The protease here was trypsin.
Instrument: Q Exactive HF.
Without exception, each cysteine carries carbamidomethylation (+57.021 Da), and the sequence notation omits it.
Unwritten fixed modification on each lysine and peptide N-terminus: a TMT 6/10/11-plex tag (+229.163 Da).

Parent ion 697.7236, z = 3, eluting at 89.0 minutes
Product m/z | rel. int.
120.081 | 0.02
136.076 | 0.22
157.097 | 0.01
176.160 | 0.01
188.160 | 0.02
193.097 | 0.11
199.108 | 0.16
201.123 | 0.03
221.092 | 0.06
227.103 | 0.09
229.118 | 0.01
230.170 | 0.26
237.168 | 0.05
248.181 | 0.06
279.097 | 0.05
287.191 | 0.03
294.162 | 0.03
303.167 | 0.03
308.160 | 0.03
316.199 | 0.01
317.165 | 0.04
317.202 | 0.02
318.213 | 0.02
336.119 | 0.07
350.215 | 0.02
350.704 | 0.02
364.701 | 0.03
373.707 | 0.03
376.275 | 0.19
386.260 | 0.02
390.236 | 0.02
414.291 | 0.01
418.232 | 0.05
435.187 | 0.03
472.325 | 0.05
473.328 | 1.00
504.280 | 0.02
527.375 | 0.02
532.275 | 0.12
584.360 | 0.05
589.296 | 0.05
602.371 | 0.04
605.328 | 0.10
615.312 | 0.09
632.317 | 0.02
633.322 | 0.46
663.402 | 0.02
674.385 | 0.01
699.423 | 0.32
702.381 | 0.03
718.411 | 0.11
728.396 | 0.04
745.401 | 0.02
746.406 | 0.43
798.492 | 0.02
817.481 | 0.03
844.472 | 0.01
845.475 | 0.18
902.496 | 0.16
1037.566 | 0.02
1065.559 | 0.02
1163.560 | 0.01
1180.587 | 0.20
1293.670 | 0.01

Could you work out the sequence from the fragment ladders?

Precursor at m/z 697.7236 and 3+, hence neutral mass 2090.149 Da.

y series from the C-terminal end, starting value H2O + H+ (19.018):
y1 376.275: +357.257 = K(+229.16)
y2 473.328: +97.053 = P
y3 602.371: +129.043 = E
y4 699.423: +97.052 = P
y5 798.492: +99.069 = V
Interval from the last y ion to the full peptide (MH+): 1292.66 = an unread stretch

b-ion series, N-terminus onward, starting at 1.007 (a proton):
b1 287.191: +286.184 = G with the terminal +229.16
b2 418.232: +131.041 = M
b3 532.275: +114.043 = N
b4 633.322: +101.047 = T
b5 746.406: +113.084 = L/I
b6 845.475: +99.069 = V
b7 902.496: +57.021 = G
b8 1065.559: +163.063 = Y
b9 1180.587: +115.028 = D
b10 1293.670: +113.083 = L/I

matched_peptide = GMNTLVGYDLVPEPK; calculated_mass = 2090.149 Da. Caveat: nothing in these steps tells L from I.

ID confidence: secure, 99%
Peak assignments: imm Y 136.08 | internal VG 157.10 | internal GY-CO 193.10 | internal PE-CO 199.11 | internal DL-CO 201.12 | internal GY 221.09 | internal PE 227.10 | internal DL 229.12 | whole tag 230.17 | y2^2+ 237.17 | internal YD 279.10 | b1 287.19 | internal GYD 336.12 | y4^2+ 350.22 | y1 376.28 | a2 390.24 | b2 418.23 | internal VGYD 435.19 | y2 473.33 | a3 504.28 | b3 532.28 | y3-H2O 584.36 | y3 602.37 | a4 605.33 | b4-H2O 615.31 | b4 633.32 | y4 699.42 | a5 718.41 | b5-H2O 728.40 | b5 746.41 | y5 798.49 | a6 817.48 | b6 845.48 | b7 902.50 | a8 1037.57 | b8 1065.56 | b9-NH3 1163.56 | b9 1180.59 | b10 1293.67